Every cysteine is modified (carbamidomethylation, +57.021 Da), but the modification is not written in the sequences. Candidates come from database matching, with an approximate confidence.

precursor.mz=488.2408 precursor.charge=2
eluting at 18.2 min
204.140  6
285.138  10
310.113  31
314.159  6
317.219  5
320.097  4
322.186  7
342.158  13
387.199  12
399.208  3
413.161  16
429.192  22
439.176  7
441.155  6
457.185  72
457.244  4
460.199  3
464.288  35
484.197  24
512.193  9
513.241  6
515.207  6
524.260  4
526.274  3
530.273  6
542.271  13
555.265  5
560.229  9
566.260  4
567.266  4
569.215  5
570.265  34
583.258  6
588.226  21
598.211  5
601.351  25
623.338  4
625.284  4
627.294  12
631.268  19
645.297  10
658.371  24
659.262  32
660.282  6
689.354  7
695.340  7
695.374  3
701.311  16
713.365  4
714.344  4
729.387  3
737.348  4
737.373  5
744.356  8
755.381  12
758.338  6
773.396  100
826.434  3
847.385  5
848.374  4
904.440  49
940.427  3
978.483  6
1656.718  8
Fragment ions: 317.22 = y3, 464.29 = y4, 601.35 = y5, 658.37 = y6, 773.40 = y7, 387.20 = y7 2+, 904.44 = y8, 512.19 = b5, 659.26 = b6, 755.38 = y7-H2O, 484.20 = a5, 631.27 = a6, 310.11 = int. DGH, 342.16 = int. GHF, 441.16 = int. MDGH, 457.19 = int. DGHF
Top candidate: AMDGHFIGK 99%
Modifications: none; Precursor mass error: +2.7 ppm; Matched intensity: 57%; Cleavages seen: 6 of 8; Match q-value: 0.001; Order not shown by the fragments: I7-K9

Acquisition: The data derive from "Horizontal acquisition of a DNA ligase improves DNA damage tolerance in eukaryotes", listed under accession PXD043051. Source species: Adineta vaga. Sample conditions: material: whole animal soluble protein extract. The sample was digested using trypsin. Which instrument? timsTOF Pro.